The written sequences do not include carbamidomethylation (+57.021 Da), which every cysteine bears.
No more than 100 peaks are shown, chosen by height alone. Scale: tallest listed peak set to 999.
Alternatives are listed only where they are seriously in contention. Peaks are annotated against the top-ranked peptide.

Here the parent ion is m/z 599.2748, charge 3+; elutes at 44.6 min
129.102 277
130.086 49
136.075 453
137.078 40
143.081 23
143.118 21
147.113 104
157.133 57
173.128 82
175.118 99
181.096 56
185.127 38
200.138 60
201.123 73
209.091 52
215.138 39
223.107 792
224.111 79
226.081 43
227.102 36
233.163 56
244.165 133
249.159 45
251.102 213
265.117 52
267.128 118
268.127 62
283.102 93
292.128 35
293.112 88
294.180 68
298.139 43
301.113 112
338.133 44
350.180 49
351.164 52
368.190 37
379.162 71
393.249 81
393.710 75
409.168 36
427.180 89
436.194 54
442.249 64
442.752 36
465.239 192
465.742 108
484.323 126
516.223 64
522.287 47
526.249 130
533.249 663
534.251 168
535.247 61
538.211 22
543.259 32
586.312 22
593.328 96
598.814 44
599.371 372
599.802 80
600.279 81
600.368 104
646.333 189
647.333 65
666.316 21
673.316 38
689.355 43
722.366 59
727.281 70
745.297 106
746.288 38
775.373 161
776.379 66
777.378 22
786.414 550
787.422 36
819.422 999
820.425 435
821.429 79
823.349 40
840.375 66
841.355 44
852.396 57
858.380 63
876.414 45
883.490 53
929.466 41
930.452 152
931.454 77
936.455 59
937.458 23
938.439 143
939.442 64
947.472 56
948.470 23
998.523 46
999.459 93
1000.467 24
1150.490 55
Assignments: 175.118 [y1], 436.194 [y3], 533.249 [y4], 267.128 [y4^2], 646.333 [y5], 775.373 [y6], 938.439 [y7], 516.223 [b4], 745.297 [b6], 858.380 [b7], 1150.490 [b9], 727.281 [b6-18], 840.375 [b7-18], 841.355 [b7-17], 136.075 [immonium Y], 137.078 [immonium Y 13C], 534.251 [y4 13C], 647.333 [y5 13C], 776.379 [y6 13C], 777.378 [y6 13C2], 939.442 [y7 13C]
Top candidate: EEKENDIYELPTCR, 99%
Modifications: only the fixed ones | Matched intensity: 25% | Bonds covered: 8 of 13 | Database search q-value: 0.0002 | Order not shown by the fragments: E1-E4, N5-D6, T12-C13

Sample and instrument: Material from Nasonia vitripennis was analysed. Enzyme used for proteolysis: trypsin. Instrument of acquisition: Q Exactive HF.